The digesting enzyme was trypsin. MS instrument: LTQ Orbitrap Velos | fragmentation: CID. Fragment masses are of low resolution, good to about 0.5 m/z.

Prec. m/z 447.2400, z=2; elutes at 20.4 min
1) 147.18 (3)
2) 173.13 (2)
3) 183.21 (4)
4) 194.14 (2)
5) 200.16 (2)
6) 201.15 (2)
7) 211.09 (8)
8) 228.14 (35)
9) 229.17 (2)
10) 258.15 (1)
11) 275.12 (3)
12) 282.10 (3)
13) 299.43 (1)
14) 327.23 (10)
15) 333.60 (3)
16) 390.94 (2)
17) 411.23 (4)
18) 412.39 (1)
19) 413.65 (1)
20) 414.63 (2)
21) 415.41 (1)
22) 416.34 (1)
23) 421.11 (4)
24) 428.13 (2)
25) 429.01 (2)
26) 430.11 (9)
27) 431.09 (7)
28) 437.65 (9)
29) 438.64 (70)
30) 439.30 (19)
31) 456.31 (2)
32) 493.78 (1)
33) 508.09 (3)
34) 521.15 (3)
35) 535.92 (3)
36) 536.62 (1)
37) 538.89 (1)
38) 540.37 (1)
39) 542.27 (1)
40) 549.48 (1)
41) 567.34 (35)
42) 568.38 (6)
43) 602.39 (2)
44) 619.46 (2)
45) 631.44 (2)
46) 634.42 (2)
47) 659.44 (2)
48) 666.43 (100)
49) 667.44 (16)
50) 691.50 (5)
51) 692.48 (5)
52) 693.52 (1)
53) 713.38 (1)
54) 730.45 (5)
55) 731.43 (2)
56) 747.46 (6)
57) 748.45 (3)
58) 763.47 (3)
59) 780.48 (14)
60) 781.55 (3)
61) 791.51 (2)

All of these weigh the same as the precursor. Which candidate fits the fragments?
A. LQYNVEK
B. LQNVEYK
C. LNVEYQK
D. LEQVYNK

C; LNVEYQK. Matched b and y ion counts: 4 for A, 5 for B, 13 for C and 4 for D.

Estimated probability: 99%
Ions assigned: 147.18 -> y1, 200.16 -> a2, 211.09 -> b2-NH3, 228.14 -> b2, 327.23 -> b3, 438.64 -> precursor-H2O^2, 439.30 -> b4-NH3, 567.34 -> y4, 568.38 -> y4 13C, 619.46 -> b5, 666.43 -> y5, 667.44 -> y5 13C, 730.45 -> b6-NH3, 731.43 -> b6-NH3 13C, 747.46 -> b6, 748.45 -> b6 13C, 763.47 -> y6-NH3, 780.48 -> y6, 781.55 -> y6 13C